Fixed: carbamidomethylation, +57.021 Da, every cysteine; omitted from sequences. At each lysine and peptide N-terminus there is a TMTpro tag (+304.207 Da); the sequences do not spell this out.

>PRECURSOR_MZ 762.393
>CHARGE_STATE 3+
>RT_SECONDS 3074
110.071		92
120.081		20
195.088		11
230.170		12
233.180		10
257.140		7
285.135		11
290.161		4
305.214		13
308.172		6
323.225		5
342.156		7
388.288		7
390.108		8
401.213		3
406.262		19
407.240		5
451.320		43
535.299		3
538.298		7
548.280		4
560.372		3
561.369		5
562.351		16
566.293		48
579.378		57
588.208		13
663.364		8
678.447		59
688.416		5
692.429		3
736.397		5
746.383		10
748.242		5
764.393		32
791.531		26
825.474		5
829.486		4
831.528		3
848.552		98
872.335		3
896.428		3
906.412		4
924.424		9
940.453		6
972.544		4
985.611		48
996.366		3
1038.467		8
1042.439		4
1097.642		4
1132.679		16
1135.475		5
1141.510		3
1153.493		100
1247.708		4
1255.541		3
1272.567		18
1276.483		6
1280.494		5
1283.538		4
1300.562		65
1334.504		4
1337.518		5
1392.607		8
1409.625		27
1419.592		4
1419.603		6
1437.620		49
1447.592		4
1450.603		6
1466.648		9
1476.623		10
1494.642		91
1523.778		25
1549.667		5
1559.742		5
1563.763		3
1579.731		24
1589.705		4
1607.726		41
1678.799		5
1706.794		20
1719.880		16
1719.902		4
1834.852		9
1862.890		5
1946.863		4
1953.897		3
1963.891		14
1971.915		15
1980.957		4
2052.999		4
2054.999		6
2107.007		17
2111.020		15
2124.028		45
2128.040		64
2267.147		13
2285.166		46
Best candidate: TCPTCNDFHGLVQK
Estimated confidence: very strong
PTMs: only the fixed ones
Formula: C86[13C]14H159N23[15N]4O29S2
Calculated mass: 2284.1590 Da
Matched intensity: 77%
Neutral mass: 2284.157 Da
Order taken from the database: P3-T4
Peak assignments: 110.071 is Imm-H, 120.081 is Imm-F, 195.088 is internal HG, 257.140 is internal FH-CO, 285.135 is internal FH, 305.214 is whole tag, 308.172 is internal HGL, 342.156 is internal FHG, 390.108 is internal CND, 406.262 is b1, 407.240 is internal HGLV, 451.320 is y1, 538.298 is a2, 548.280 is b2-H2O, 561.369 is y2-H2O, 562.351 is y2-NH3, 566.293 is b2, 579.378 is y2, 588.208 is internal PTCND, 678.447 is y3, 736.397 is a4, 746.383 is b4-H2O, 764.393 is b4, 791.531 is y4, 831.528 is y5-NH3, 848.552 is y5, 896.428 is a5, 906.412 is b5-H2O, 924.424 is b5, 940.453 is y13(2+), 985.611 is y6, 1038.467 is b6, 1132.679 is y7, 1135.475 is b7-H2O, 1153.493 is b7, 1247.708 is y8, 1272.567 is a8, 1283.538 is b8-NH3, 1300.562 is b8, 1409.625 is a9, 1419.603 is b9-H2O, 1437.620 is b9, 1466.648 is a10, 1476.623 is b10-H2O, 1494.642 is b10, 1579.731 is a11, 1589.705 is b11-H2O, 1607.726 is b11, 1678.799 is a12, 1706.794 is b12, 1719.880 is y12, 1834.852 is b13, 1862.890 is y13-NH3, 2285.166 is p

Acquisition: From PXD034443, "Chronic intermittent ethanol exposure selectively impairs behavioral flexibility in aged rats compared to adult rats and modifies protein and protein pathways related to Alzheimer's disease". Organism(s): Rattus norvegicus. The peptides come from proteins digested with trypsin. The spectra were recorded on Q Exactive HF.